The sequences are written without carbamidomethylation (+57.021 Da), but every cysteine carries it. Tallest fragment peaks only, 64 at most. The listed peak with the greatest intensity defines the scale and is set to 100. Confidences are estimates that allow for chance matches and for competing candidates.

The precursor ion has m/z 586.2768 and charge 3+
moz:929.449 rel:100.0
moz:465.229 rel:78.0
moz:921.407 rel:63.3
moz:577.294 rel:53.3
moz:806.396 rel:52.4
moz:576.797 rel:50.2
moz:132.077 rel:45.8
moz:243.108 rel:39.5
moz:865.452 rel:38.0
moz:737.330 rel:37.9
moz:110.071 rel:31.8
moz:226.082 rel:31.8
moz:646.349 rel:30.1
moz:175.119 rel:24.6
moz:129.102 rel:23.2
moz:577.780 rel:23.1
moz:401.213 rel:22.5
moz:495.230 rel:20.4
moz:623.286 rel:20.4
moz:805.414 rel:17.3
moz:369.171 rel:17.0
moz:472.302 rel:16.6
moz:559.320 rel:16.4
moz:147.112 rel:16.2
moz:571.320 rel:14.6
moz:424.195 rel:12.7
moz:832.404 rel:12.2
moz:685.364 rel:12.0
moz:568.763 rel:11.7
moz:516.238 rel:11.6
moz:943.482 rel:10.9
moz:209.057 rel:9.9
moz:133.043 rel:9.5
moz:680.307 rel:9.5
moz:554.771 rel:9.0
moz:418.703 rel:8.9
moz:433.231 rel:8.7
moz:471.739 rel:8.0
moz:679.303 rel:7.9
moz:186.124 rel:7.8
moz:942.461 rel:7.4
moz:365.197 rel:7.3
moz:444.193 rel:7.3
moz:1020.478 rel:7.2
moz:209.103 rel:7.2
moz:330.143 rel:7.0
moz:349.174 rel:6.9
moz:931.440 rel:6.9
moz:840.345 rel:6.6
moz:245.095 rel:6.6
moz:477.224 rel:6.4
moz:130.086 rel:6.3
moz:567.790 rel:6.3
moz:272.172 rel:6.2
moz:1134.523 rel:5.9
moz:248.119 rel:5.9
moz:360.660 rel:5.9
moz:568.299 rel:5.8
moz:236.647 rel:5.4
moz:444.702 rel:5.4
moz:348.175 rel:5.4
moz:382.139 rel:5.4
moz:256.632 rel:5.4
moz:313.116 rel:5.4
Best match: HASQAQNVDCSSPTVR
How sure: probable, 90%
Mods: only the fixed ones | Molecular formula: C69H113N25O27S | Error: +7.2 ppm | Bonds covered: 10 of 15 | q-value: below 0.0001 | Precursor neutral mass: 1755.809 Da | Stretches of unproven order: H1-A2, S3-Q4, D9-C10, P13-V15
Fragment matches: 110.071 (imm. H), 133.043 (imm. C(cam)), 175.119 (y1), 209.103 (b2), 236.647 (y4++), 248.119 (b5++), 360.660 (b7-NH3++), 369.171 (b7++), 418.703 (b8++), 424.195 (b4), 477.224 (b5-H2O), 495.230 (b5), 559.320 (y5), 623.286 (b6), 646.349 (y6), 737.330 (b7), 921.407 (y8), 1020.478 (y9), 1134.523 (y10)

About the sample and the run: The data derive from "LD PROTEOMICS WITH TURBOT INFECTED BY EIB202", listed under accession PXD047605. Species: Scophthalmus maximus. Protease: trypsin. The instrument was Q Exactive HF, and the fragmentation method was HCD.